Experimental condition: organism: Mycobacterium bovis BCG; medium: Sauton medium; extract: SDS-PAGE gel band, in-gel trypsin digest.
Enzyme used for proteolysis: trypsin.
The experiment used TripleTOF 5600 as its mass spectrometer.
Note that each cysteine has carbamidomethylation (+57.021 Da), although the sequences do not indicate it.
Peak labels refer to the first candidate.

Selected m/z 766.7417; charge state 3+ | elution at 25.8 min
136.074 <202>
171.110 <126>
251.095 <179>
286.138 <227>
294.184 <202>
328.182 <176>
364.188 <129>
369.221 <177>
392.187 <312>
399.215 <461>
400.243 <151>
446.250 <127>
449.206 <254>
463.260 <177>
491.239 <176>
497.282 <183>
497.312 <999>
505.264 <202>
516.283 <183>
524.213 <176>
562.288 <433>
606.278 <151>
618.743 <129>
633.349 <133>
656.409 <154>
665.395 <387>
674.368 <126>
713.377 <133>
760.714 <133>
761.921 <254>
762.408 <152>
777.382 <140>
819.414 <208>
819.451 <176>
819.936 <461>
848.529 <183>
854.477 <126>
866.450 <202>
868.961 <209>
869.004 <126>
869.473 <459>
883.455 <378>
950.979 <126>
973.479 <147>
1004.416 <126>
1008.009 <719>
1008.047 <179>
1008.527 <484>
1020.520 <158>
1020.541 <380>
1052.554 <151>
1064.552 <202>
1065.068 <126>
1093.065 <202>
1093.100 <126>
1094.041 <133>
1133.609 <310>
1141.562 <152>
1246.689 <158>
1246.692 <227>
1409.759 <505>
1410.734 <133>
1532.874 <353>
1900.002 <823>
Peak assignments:
Y immonium 136.07
b2+ 171.11
internal GLD 286.14
internal PPV 294.18
internal VDL 328.18
b4+ 399.22
y4+ 400.24
internal GLDY 449.21
y5+ 497.31
internal DLYL 505.26
b5+ 562.29
y7+ 665.40
precursor-H2O+++ 760.71
y13++ 761.92
y14++ 819.45
y8-NH3+ 866.45
y15++ 868.96
y8+ 883.46
y17++ 1008.01
y17++ isotope 1008.53
y9+ 1020.52
b9+ 1052.55
y18++ 1064.55
y18++ isotope 1065.07
y19++ 1093.07
y10+ 1133.61
y11+ 1246.69
y12+ 1409.76
y16+ 1900.00
Sequence: LGLDYVDLYLIHW[Dioxidation]PAPPVGK
Confidence: 0.90
Chemical formula: C111H164N24O29
Mass error: -2.8 ppm
Backbone bonds with an ion: 15 of 19
Precursor neutral mass: 2297.203 Da
Order taken from the database: P14-A15, P17-K20